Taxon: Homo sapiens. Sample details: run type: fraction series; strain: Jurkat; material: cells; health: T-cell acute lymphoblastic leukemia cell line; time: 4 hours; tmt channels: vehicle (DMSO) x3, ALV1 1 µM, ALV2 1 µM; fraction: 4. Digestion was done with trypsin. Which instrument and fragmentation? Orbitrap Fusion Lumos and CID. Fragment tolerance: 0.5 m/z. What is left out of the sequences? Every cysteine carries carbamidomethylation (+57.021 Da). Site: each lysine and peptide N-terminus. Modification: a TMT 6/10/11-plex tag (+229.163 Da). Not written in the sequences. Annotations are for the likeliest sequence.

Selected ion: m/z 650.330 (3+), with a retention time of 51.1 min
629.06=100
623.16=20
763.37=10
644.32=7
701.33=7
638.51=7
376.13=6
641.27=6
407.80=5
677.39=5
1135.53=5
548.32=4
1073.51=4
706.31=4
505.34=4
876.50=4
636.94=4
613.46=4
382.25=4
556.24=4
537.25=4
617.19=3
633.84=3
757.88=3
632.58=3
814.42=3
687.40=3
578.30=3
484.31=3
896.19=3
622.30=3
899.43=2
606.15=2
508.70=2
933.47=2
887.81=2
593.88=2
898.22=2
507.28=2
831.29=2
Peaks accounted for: 548.32 is y4, 677.39 is y5 +E, 814.42 is y6 +H, 508.70 is y8++ +SD, 1073.51 is y9 +G, 537.25 is y9++, 593.88 is y10++ +L, 622.30 is y11++ +G, 507.28 is b2 +YN, 578.30 is b3 +A, 706.31 is b4 +Q, 763.37 is b5 +G, 876.50 is b6 +L, 933.47 is b7 +G, 1135.53 is b9 +SD, 636.94 is b10++ +H, 701.33 is b11++ +E, 757.88 is b12++ +L
Sequence: YNAQGLGSDHELM[Oxidation]LR [high]
Modified residues: oxidation on M13; Elemental formula: C80[13C]4H134N23[15N]O27S; Calculated monoisotopic mass: 1947.9676 Da; Cleavages seen: 10 of 14; Protein: Pyridine nucleotide-disulfide oxidoreductase domain-containing protein 1 (PYROXD1, Q8WU10); Protein positions: 425-439; Observed mass: 1947.968 Da; Stretches of unproven order: Y1-N2, S8-D9, M13-R15